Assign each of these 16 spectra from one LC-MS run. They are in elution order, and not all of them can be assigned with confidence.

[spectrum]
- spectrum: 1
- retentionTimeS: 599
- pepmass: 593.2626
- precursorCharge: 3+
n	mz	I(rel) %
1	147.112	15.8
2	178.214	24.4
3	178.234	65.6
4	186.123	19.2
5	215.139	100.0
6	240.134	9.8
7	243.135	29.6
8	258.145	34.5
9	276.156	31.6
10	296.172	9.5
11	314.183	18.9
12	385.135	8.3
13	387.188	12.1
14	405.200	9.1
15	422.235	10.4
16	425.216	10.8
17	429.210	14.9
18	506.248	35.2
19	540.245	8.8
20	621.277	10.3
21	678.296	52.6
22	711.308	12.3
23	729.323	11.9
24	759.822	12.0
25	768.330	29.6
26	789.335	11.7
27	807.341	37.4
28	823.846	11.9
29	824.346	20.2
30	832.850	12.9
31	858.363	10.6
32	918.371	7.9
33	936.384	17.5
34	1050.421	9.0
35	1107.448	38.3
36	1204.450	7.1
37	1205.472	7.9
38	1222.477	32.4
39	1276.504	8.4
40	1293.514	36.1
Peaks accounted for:
  147.112 y1
  186.123 internal GK
  215.139 a2
  243.135 b2
  258.145 y2-H2O
  276.156 y2
  314.183 internal GGKA
  387.188 y3-H2O
  405.200 y3
  506.248 y4
  621.277 y5
  678.296 y6
  711.308 y13++
  759.822 y15-NH3++
  768.330 y15++
  789.335 y7-H2O
  807.341 y7
  823.846 y16-H2O++
  824.346 y16-NH3++
  832.850 y16++
  918.371 y8-H2O
  936.384 y8
  1050.421 y9
  1107.448 y10
  1222.477 y11
  1293.514 y12
Suggested sequence: LEGGKAN(deam)GNEEGDTEEK
Match confidence: 0.98
Error: +0.6 ppm
Explained intensity: 76%
Bond coverage: 15 of 16
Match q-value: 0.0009

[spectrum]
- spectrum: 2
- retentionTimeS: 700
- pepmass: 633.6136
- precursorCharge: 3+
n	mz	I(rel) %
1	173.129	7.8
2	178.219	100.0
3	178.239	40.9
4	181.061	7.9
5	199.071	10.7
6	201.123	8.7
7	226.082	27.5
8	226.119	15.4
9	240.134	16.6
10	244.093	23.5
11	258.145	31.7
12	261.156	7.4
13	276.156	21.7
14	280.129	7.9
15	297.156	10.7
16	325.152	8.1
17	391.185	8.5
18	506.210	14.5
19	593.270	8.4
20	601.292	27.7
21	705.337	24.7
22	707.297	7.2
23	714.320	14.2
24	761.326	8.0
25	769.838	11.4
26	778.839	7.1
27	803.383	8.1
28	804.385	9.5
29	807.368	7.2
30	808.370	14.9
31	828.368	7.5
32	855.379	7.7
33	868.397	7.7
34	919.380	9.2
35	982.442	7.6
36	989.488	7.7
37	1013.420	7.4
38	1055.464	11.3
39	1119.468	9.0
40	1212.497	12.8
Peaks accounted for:
  226.082 b2-H2O
  244.093 b2
  258.145 y2-H2O
  276.156 y2
  325.152 b3-H2O
  391.185 y3
  506.210 y4
  705.337 y6
  714.320 y12++
  769.838 y13-H2O++
  778.839 y13++
  828.368 y14++
  868.397 y7
  982.442 y8
  1013.420 b9-H2O
  1212.497 y10
Suggested sequence: ENVESKDN(deam)NYAKDDEK
Match confidence: 0.85
Not ruled out: ENVESKDNN(deam)YAKDDEK (0.10)
The fragments leave the site open.
Error: +0.6 ppm
Explained intensity: 39%
Bond coverage: 10 of 15
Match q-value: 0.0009

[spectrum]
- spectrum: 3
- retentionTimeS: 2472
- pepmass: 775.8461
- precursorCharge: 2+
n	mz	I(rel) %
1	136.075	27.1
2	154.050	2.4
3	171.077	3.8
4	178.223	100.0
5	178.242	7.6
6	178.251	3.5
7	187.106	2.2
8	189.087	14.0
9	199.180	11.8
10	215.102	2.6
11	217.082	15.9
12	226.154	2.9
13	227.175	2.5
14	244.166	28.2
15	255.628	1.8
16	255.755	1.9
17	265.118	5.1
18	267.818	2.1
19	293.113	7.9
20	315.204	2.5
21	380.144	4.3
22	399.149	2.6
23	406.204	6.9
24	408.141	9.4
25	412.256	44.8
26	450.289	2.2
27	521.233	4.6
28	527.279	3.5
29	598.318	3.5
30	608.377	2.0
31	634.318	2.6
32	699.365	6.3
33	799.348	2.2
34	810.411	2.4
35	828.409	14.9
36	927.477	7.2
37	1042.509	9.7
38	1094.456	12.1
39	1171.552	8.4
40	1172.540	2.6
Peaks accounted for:
  136.075 immonium Y
  187.106 internal DV-CO
  189.087 a2
  215.102 internal DV
  217.082 b2
  226.154 y2-H2O
  244.166 y2
  265.118 internal EY-CO
  293.113 internal EY
  315.204 y3
  380.144 b3
  408.141 internal YED
  412.256 y4
  527.279 y5
  598.318 y6
  699.365 y7
  828.409 y8
  927.477 y9
  1042.509 y10
  1171.552 y11
Suggested sequence: SEYEDVETADPAPK
Match confidence: 0.99
Error: -0.5 ppm
Explained intensity: 55%
Bond coverage: 11 of 13
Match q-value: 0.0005
Specificity: one end was not made by the enzyme

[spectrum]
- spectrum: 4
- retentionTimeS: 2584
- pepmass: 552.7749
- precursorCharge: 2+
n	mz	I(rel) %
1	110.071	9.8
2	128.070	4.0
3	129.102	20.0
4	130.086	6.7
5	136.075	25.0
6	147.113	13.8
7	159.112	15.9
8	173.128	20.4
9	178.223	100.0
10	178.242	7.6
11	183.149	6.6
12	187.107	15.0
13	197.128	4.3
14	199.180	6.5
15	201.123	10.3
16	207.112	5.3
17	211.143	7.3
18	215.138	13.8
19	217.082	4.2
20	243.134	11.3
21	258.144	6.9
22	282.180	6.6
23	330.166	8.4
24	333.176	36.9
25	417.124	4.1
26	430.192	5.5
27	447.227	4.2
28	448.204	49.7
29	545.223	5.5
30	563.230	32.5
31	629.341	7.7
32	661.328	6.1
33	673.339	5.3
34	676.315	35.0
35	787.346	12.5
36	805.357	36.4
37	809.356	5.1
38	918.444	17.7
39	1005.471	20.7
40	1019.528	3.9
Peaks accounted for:
  129.102 y1-H2O
  130.086 y1-NH3
  147.113 y1
  159.112 a2
  173.128 internal SI-CO
  187.107 b2
  201.123 internal SI
  215.138 internal IE-CO
  243.134 internal IE
  258.144 y2-H2O
  282.180 b3-H2O
  330.166 internal SIE
  333.176 y3
  417.124 internal DN(deam)GE
  430.192 y4-H2O
  448.204 y4
  545.223 y5-H2O
  563.230 y5
  676.315 y6
  787.346 y7-H2O
  805.357 y7
  918.444 y8
  1005.471 y9
Suggested sequence: VSIEIDN(deam)GEK
Match confidence: 0.99
Error: +0.6 ppm
Explained intensity: 66%
Bond coverage: 8 of 9
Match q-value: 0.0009

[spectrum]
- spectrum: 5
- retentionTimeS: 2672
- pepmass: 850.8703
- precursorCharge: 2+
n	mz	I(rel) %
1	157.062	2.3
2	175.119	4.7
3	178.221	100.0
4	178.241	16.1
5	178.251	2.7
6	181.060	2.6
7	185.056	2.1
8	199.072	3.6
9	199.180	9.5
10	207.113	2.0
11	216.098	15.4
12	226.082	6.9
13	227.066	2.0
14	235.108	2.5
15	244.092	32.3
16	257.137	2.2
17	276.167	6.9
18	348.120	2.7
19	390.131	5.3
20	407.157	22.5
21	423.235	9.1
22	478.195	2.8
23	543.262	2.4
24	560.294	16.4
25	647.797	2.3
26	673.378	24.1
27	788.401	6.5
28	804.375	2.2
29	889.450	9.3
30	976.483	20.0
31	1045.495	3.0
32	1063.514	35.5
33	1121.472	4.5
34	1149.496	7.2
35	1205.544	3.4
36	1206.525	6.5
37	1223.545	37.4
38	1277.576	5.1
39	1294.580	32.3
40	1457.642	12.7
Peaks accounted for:
  175.119 y1
  207.113 internal YA-CO
  216.098 a2
  226.082 b2-H2O
  227.066 b2-NH3
  235.108 internal YA
  244.092 b2
  276.167 y2
  390.131 b3-NH3
  407.157 b3
  423.235 y3
  478.195 b4
  543.262 y4-NH3
  560.294 y4
  647.797 y11++
  673.378 y5
  788.401 y6
  889.450 y7
  976.483 y8
  1045.495 y9-H2O
  1063.514 y9
  1205.544 y10-H2O
  1206.525 y10-NH3
  1223.545 y10
  1294.580 y11
  1457.642 y12
Suggested sequence: NEYAC(cam)SSTDIHFTR
Match confidence: 0.99
Error: +0.0 ppm
Explained intensity: 67%
Bond coverage: 12 of 13
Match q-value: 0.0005
Specificity: one end was not made by the enzyme

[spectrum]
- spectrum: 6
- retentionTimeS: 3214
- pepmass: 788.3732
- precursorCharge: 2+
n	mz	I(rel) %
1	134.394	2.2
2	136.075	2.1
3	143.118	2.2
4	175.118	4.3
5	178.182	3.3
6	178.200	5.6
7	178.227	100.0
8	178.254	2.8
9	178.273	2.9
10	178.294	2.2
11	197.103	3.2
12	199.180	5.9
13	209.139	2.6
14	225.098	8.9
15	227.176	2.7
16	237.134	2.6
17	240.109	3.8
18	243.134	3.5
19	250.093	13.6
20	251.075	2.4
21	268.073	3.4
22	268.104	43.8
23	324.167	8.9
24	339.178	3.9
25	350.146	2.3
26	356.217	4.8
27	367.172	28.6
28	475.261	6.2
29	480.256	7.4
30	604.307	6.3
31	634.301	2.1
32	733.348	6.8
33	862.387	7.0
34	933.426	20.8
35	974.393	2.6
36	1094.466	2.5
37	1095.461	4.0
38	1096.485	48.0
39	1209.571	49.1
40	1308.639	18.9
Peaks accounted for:
  136.075 immonium Y
  175.118 y1
  209.139 internal HV-CO
  237.134 internal HV
  240.109 a2
  250.093 b2-H2O
  268.104 b2
  339.178 a3
  367.172 b3
  475.261 y5
  480.256 b4
  604.307 y6
  733.348 y7
  862.387 y8
  933.426 y9
  1096.485 y10
  1209.571 y11
  1308.639 y12
Suggested sequence: (carb)-SHVIYAEEEAAGTR
Match confidence: 0.85
Error: -0.4 ppm
Explained intensity: 61%
Bond coverage: 9 of 13
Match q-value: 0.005

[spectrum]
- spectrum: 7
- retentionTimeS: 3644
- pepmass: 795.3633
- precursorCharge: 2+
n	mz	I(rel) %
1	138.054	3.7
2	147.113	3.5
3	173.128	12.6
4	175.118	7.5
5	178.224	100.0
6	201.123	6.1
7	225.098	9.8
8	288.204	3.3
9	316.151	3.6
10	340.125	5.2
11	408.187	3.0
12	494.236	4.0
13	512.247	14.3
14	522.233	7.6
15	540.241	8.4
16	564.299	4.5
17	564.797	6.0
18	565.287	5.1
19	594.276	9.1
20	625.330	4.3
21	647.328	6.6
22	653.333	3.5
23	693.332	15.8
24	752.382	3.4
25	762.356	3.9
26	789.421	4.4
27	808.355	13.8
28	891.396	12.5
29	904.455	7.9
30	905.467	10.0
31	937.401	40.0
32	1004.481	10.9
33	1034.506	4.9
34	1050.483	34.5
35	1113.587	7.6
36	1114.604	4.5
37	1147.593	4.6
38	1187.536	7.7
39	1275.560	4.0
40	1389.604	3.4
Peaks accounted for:
  173.128 a2
  175.118 y1
  201.123 b2
  225.098 internal SH
  316.151 b3
  340.125 internal DSH
  512.247 a5
  522.233 b5-H2O
  540.241 b5
  594.276 y10++
  693.332 y6
  808.355 y7
  937.401 y8
  1050.483 y9
  1187.536 y10
  1389.604 y12
Suggested sequence: SLDSHIEDQFAS(fo)GR
Match confidence: 0.80

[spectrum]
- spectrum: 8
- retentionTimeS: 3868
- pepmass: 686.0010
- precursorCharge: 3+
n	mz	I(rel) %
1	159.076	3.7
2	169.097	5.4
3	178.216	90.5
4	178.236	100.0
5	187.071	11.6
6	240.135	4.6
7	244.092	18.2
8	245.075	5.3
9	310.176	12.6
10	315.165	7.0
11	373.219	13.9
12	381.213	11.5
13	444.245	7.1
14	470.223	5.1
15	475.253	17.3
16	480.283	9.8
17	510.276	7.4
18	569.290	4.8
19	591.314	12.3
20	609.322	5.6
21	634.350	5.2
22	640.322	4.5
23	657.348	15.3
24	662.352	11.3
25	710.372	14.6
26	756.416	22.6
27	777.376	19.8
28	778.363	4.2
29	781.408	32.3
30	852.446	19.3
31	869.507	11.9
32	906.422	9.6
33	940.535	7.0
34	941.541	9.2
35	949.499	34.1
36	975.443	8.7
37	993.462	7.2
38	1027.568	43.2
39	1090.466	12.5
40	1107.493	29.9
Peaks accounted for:
  159.076 internal AD-CO
  169.097 internal PA
  187.071 internal AD
  240.135 internal PAA
  245.075 internal DE
  310.176 y2
  381.213 y3
  444.245 b4
  470.223 internal PAATE
  475.253 y9++
  480.283 y4
  569.290 internal PAATEV
  591.314 b5
  609.322 y5
  662.352 b6
  710.372 y6
  777.376 b7
  781.408 y7
  852.446 y8
  906.422 b8
  949.499 y9
  975.443 b9-H2O
  993.462 b9
  1090.466 b10-NH3
  1107.493 b10
Suggested sequence: KSDLFADESNPAATEVAYK
Match confidence: 0.99
Error: +0.7 ppm
Explained intensity: 47%
Bond coverage: 14 of 18
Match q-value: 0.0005
Specificity: one end was not made by the enzyme

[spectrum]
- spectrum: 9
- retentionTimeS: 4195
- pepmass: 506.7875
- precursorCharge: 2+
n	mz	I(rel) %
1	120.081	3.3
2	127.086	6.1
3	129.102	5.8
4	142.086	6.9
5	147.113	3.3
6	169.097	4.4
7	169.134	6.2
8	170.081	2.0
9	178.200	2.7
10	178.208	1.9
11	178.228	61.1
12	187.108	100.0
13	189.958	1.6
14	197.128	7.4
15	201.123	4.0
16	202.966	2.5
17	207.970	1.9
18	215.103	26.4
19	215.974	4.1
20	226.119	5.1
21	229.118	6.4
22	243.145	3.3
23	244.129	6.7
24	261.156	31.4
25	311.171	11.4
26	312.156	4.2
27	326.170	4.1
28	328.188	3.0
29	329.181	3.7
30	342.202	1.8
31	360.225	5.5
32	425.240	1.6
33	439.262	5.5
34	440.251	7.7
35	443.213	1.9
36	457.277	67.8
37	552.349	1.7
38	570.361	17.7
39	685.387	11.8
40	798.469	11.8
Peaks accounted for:
  129.102 y1-H2O
  147.113 y1
  169.134 internal PV-CO
  187.108 a2
  197.128 internal PV
  201.123 internal LD-CO
  215.103 b2
  229.118 internal LD
  243.145 y2-H2O
  244.129 y2-NH3
  261.156 y2
  311.171 internal PVN
  326.170 internal DIP
  328.188 b3
  342.202 internal LDI
  360.225 y3
  425.240 internal DIPV
  440.251 y4-NH3
  443.213 b4
  457.277 y4
  570.361 y5
  685.387 y6
  798.469 y7
Suggested sequence: DVLDIPVNK
Match confidence: 0.99
Error: +0.4 ppm
Explained intensity: 75%
Bond coverage: 7 of 8
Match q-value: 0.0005
Specificity: one end was not made by the enzyme

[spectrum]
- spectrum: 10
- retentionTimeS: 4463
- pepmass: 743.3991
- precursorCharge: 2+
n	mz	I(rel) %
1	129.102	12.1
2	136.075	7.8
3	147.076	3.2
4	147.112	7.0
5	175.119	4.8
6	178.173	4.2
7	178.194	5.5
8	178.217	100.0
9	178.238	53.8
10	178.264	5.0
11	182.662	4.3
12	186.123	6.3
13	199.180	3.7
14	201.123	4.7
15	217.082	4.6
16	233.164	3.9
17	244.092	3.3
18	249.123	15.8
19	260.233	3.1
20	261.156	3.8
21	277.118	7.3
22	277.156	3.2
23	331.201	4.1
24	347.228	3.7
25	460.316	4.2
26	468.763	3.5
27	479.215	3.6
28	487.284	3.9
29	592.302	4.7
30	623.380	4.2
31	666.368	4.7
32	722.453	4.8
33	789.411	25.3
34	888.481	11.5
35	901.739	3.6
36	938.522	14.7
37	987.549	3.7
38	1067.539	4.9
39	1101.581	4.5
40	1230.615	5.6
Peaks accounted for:
  175.119 y1
  789.411 y7
  888.481 y8
  987.549 y9
  1101.581 y10
  1230.615 y11
Suggested sequence: AAIENVVPTSLSER
Match confidence: 0.90
Error: +0.1 ppm
Explained intensity: 14%
Bond coverage: 6 of 13
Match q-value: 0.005
Specificity: one end was not made by the enzyme

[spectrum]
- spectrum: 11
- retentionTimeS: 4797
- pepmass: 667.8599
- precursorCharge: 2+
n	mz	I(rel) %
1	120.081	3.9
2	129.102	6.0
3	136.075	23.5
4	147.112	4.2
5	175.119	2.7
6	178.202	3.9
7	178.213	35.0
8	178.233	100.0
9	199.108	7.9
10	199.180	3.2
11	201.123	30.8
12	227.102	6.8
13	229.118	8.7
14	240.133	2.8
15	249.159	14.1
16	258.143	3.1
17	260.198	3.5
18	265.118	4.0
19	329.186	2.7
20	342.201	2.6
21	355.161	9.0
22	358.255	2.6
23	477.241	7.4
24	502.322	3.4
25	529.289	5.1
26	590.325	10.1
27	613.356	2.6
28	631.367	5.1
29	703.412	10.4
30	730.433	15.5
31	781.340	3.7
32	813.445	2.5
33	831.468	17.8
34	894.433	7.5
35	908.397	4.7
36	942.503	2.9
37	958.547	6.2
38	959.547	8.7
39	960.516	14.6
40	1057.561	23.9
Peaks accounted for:
  136.075 immonium Y
  175.119 y1
  249.159 a2
  355.161 internal PEQ
  477.241 y4
  529.289 y9++
  590.325 y5
  703.412 y6
  813.445 y7-H2O
  831.468 y7
  942.503 y8-H2O
  960.516 y8
  1057.561 y9
Suggested sequence: YLPEQLLNSTR via the M+1 peak
Match confidence: 0.99
Explained intensity: 33%
Bond coverage: 7 of 10
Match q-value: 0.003

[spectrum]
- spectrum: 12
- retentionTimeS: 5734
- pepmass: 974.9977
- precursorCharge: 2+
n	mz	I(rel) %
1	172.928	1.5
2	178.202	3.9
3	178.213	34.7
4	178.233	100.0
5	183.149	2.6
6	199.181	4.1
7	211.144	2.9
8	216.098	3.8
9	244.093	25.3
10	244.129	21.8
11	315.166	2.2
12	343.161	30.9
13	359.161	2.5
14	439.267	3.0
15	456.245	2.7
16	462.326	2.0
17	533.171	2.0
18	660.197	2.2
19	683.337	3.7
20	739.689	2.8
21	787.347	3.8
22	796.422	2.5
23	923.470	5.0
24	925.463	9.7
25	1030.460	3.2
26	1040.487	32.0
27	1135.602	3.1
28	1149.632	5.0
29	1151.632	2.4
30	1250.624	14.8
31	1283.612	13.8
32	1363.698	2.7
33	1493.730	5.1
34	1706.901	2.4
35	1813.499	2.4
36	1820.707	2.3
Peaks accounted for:
  216.098 a2
  244.093 b2
  244.129 y2
  315.166 a3
  343.161 b3
  439.267 internal PGVGK
  456.245 b4
  1030.460 y9
  1283.612 y12
Suggested sequence: NEVLPLPGVGKEDLEDPQ
Match confidence: 0.90
Error: +1.0 ppm
Explained intensity: 29%
Bond coverage: 6 of 17
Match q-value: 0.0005
Specificity: one end was not made by the enzyme

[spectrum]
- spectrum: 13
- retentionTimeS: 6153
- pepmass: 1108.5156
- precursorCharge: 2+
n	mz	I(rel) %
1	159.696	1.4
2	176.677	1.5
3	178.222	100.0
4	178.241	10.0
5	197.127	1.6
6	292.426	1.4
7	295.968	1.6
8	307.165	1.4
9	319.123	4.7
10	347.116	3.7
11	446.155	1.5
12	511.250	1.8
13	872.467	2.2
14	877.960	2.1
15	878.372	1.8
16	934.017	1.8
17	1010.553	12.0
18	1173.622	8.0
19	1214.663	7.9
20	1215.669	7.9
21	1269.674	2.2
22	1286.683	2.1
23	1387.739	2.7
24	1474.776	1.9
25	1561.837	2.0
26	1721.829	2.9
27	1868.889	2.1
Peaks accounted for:
  319.123 a2
  347.116 b2
  1010.553 y9
  1173.622 y10
  1269.674 y11-NH3
  1286.683 y11
  1387.739 y12
  1474.776 y13
  1561.837 y14
  1721.829 y15
  1868.889 y16
Suggested sequence: C(cam)WFC(cam)SSTIYPGHGIQFVR via the M+1 peak
Match confidence: 0.90
Explained intensity: 23%
Bond coverage: 8 of 17
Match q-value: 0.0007

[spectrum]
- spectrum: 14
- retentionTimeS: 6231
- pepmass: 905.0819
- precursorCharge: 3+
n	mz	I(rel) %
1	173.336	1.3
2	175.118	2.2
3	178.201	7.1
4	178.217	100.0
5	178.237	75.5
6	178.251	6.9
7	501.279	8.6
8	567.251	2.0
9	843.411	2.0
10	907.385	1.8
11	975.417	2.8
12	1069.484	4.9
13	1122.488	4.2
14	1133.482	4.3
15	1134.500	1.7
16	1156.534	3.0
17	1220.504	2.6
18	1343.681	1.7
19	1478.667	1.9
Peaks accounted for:
  175.118 y1
  501.279 y5
  567.251 y11++
  907.385 y9
  975.417 b8
  1069.484 y11-CH4SO
  1122.488 b9
  1133.482 y11
  1220.504 y12
Suggested sequence: FHSPEYVDFLASVSPESM(ox)GDPSAAR via the M+1 peak
Match confidence: 0.90
Explained intensity: 14%
Bond coverage: 7 of 24
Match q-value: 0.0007

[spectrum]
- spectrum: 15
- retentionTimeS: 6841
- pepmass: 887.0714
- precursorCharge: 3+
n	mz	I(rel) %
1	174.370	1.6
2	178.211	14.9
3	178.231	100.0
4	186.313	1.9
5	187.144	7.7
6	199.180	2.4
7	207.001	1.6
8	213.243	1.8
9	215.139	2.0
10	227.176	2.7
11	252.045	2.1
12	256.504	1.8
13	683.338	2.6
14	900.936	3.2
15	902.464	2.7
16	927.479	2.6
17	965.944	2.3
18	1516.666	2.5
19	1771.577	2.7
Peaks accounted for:
  187.144 a2
  215.139 b2
  683.338 y5
  927.479 y7
  1516.666 y12
Suggested sequence: TLDDFVEAHNTC(cam)VNDLMYFPTR via the M+1 peak
Match confidence: 0.60

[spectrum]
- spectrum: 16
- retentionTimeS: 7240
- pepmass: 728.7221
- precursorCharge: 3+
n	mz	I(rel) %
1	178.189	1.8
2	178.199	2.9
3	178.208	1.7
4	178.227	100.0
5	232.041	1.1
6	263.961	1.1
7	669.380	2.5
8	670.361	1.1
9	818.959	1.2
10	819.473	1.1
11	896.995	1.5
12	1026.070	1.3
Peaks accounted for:
  669.380 y11++
  670.361 y5-NH3
  818.959 y14++
  896.995 y16++
Suggested sequence: DFQGVEGLPPLTEIENLRR via the M+1 peak
Match confidence: 0.60

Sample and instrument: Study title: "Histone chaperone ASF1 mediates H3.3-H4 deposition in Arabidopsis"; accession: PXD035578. Sample organism: Arabidopsis thaliana. Conditions of this sample: strain: Col-0; method: IP-MS, 140 min gradient, Orbitrap. The enzyme used for digestion was trypsin. Fragmentation mode: HCD.